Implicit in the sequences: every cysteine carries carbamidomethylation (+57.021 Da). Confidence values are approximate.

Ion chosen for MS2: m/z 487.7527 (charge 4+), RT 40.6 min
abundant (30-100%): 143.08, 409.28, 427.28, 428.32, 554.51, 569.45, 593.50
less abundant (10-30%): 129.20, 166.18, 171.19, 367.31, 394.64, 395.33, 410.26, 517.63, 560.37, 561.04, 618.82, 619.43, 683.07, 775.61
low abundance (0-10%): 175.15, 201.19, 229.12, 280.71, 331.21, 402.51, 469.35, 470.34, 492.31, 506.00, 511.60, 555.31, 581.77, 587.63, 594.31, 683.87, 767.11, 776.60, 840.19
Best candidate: GLVEGQKVSFDVENDRR
Confidence in the match: 99%
PTMs: none; Backbone bonds with an ion: 9 of 16; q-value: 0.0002; Species: Methylorubrum extorquens; Order not shown by the fragments: G1-L2, G5-Q6, S9-E13, N14-D15
Peaks accounted for:
143.08  a_2
166.18  y_2(2+)
171.19  b_2
175.15  y_1
280.71  y_4(2+)
331.21  y_2
517.63  y_13(3+) or y_8-17(2+)
560.37  y_4
569.45  y_9(2+)
593.50  y_15(3+)
618.82  y_10(2+)
683.07  y_11(2+)
775.61  y_13(2+)
840.19  y_14(2+)

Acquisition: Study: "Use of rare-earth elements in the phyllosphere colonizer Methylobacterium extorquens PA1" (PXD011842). The material is from Methylorubrum extorquens PA1. Recorded for this sample: strain: PA1; material: bacterial cells; setting: in planta (Arabidopsis thaliana phyllosphere). Protein digestion was performed with trypsin. The fragmentation method was HCD, and the measurements were made on Orbitrap Fusion. MS2 resolution: low (0.5 m/z tolerance).